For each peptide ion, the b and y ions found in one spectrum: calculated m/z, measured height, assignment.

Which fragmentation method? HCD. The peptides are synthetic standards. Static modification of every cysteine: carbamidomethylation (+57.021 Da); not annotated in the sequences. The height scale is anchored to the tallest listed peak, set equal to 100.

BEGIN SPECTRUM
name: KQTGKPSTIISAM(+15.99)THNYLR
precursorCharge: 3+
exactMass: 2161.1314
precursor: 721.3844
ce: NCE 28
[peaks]
175.119(40) = y(1), 471.274(21) = b(9)^2,
527.816(34) = b(10)^2, 543.325(24) = b(5),
554.764(35) = y(9)^2, 565.309(28) = y(4),
680.369(21) = b(13)^2, 702.368(38) = y(5),
718.372(25) = y(12)^2, 803.416(45) = y(6),
810.414(100) = y(14)^2, 902.972(26) = y(16)^2,
950.451(51) = y(7), 953.496(93) = y(17)^2,
1021.488(28) = y(8), 1108.520(50) = y(9),
1221.604(36) = y(10)
END SPECTRUM

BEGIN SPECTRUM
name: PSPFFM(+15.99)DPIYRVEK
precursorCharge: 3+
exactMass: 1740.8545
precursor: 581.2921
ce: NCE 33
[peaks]
147.113(15) = y(1), 185.092(59) = b(2),
276.155(6) = y(2), 347.698(3) = y(5)^2,
375.224(5) = y(3), 404.240(1) = y(6)^2,
429.213(11) = b(4), 452.766(79) = y(7)^2,
510.280(6) = y(8)^2, 531.325(13) = y(4),
576.282(15) = b(5), 583.797(10) = y(9)^2,
657.332(35) = y(10)^2, 694.388(49) = y(5),
723.317(2) = b(6), 730.866(28) = y(11)^2,
779.392(73) = y(12)^2, 807.472(16) = y(6),
822.908(24) = y(13)^2, 838.344(13) = b(7),
904.525(100) = y(7), 1019.552(25) = y(8),
1166.587(9) = y(9), 1313.656(7) = y(10),
1460.724(3) = y(11)
END SPECTRUM

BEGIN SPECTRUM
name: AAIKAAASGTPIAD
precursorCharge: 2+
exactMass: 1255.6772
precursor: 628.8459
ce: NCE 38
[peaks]
134.045(41) = y(1), 143.081(25) = b(2),
205.082(83) = y(2), 256.166(17) = b(3),
318.166(10) = y(3), 342.706(8) = b(8)^2,
371.216(5) = b(9)^2, 384.261(15) = b(4),
415.219(99) = y(4), 421.740(16) = b(10)^2,
455.298(42) = b(5), 470.267(9) = b(11)^2,
501.267(1) = y(11)^2, 516.266(9) = y(5),
526.335(39) = b(6), 562.327(2) = b(13)^2,
597.372(50) = b(7), 684.404(27) = b(8),
741.425(34) = b(9), 842.473(100) = b(10),
939.526(3) = b(11), 1001.526(1) = y(11),
1052.610(4) = b(12)
END SPECTRUM

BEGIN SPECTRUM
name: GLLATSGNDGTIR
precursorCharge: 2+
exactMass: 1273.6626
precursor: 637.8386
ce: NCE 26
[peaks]
171.113(15) = b(2), 175.119(5) = y(1),
284.197(63) = b(3), 288.203(3) = y(2),
355.234(22) = b(4), 389.251(2) = y(3),
410.201(1) = y(8)^2, 446.272(11) = y(4),
456.282(12) = b(5), 460.725(10) = y(9)^2,
496.244(7) = y(10)^2, 543.314(4) = b(6),
552.786(19) = y(11)^2, 561.299(4) = y(5),
600.335(1) = b(7), 609.328(1) = y(12)^2,
675.342(8) = y(6), 732.363(46) = y(7),
819.396(71) = y(8), 829.405(1) = b(9),
886.427(1) = b(10), 920.443(100) = y(9),
991.480(65) = y(10), 1100.558(1) = b(12),
1104.564(9) = y(11)
END SPECTRUM

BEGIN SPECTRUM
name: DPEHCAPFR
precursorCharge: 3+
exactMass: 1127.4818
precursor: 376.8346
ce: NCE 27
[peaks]
175.119(13) = y(1), 210.124(19) = y(3)^2,
213.087(2) = b(2), 240.098(1) = b(4)^2,
245.642(1) = y(4)^2, 320.113(3) = b(5)^2,
322.187(12) = y(2), 325.658(2) = y(5)^2,
342.130(4) = b(3), 355.632(2) = b(6)^2,
394.187(15) = y(6)^2, 419.240(100) = y(3),
458.708(6) = y(7)^2, 479.188(3) = b(4),
490.277(14) = y(4), 507.235(9) = y(8)^2,
639.219(3) = b(5), 650.308(20) = y(5),
710.256(1) = b(6), 787.367(4) = y(6),
916.409(1) = y(7)
END SPECTRUM

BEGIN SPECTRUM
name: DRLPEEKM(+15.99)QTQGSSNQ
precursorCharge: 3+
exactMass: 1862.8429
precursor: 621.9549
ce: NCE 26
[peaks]
147.076(66) = y(1), 261.119(19) = y(2),
272.135(10) = b(2), 306.161(1) = b(5)^2,
348.151(6) = y(3), 385.219(27) = b(3),
434.730(2) = b(7)^2, 492.205(6) = y(5),
508.247(5) = b(8)^2, 572.277(22) = b(9)^2,
611.315(21) = b(5), 620.263(3) = y(6),
622.801(19) = b(10)^2, 686.830(36) = b(11)^2,
715.341(28) = b(12)^2, 721.311(4) = y(7),
740.357(26) = b(6), 758.857(35) = b(13)^2,
802.373(31) = b(14)^2, 859.394(100) = b(15)^2
END SPECTRUM

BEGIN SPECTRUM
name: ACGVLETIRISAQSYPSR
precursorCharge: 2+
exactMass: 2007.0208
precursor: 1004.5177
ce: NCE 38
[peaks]
175.119(85) = y(1), 232.075(34) = b(2),
289.096(100) = b(3), 359.204(46) = y(3),
388.165(42) = b(4), 501.249(11) = b(5),
522.267(11) = y(4), 639.352(12) = y(11)^2,
689.875(47) = y(12)^2, 888.984(42) = y(16)^2,
895.427(37) = y(8), 1000.524(13) = b(9),
1008.511(49) = y(9)
END SPECTRUM

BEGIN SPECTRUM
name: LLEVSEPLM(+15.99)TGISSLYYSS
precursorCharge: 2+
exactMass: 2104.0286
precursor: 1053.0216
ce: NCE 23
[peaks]
193.082(10) = y(2), 227.175(12) = b(2),
356.145(37) = y(3), 356.218(28) = b(3),
455.286(25) = b(4), 519.209(27) = y(4),
542.318(14) = b(5), 632.293(10) = y(5),
671.361(68) = b(6), 768.414(4) = b(7),
806.357(18) = y(7), 881.498(14) = b(8),
976.462(10) = y(9), 1028.533(19) = b(9),
1077.510(21) = y(10), 1129.581(15) = b(10),
1186.602(14) = b(11), 1224.545(17) = y(11),
1299.687(37) = b(12), 1434.682(100) = y(13),
1473.750(8) = b(14), 1586.835(37) = b(15),
1650.757(13) = y(15), 1749.898(36) = b(16)
END SPECTRUM

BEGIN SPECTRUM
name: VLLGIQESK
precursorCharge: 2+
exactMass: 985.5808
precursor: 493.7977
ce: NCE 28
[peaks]
147.113(6) = y(1), 213.160(59) = b(2),
234.145(5) = y(2), 326.244(4) = b(3),
363.187(4) = y(3), 383.265(2) = b(4),
387.721(21) = y(7)^2, 444.263(5) = y(8)^2,
491.246(9) = y(4), 604.330(7) = y(5),
661.352(49) = y(6), 774.436(100) = y(7),
887.520(12) = y(8)
END SPECTRUM

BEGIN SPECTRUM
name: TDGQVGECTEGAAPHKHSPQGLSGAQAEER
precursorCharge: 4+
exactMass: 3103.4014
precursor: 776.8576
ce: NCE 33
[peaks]
175.119(19) = y(1), 217.082(94) = b(2),
274.103(22) = b(3), 304.162(33) = y(2),
316.654(3) = y(5)^2, 402.162(73) = b(4),
424.199(3) = y(8)^2, 433.204(5) = y(3),
501.230(29) = b(5), 504.241(19) = y(4),
558.252(2) = b(6), 573.281(3) = y(11)^2,
610.306(10) = y(17)^3, 621.807(45) = y(12)^2,
632.300(19) = y(5), 633.986(2) = y(18)^3,
665.323(10) = y(13)^2, 676.672(5) = y(20)^3,
687.294(4) = b(7), 703.337(10) = y(6),
719.686(3) = y(21)^3, 733.853(16) = y(14)^2,
753.368(7) = y(22)^3, 760.358(41) = y(7),
797.900(11) = y(15)^2, 801.365(9) = b(24)^3,
806.712(27) = y(23)^3, 847.390(59) = y(8),
849.726(7) = y(24)^3, 866.430(13) = y(16)^2,
868.733(100) = y(25)^3, 901.756(55) = y(26)^3,
914.956(63) = y(17)^2, 950.475(22) = y(18)^2,
960.474(9) = y(9), 963.450(13) = y(28)^3,
985.993(8) = y(19)^2, 1014.504(34) = y(20)^2,
1017.496(28) = y(10), 1079.025(14) = y(21)^2,
1129.549(15) = y(22)^2, 1145.555(4) = y(11),
1201.543(4) = b(24)^2, 1209.564(7) = y(23)^2,
1242.607(29) = y(12), 1302.596(7) = y(25)^2,
1329.639(12) = y(13), 1466.698(8) = y(14)
END SPECTRUM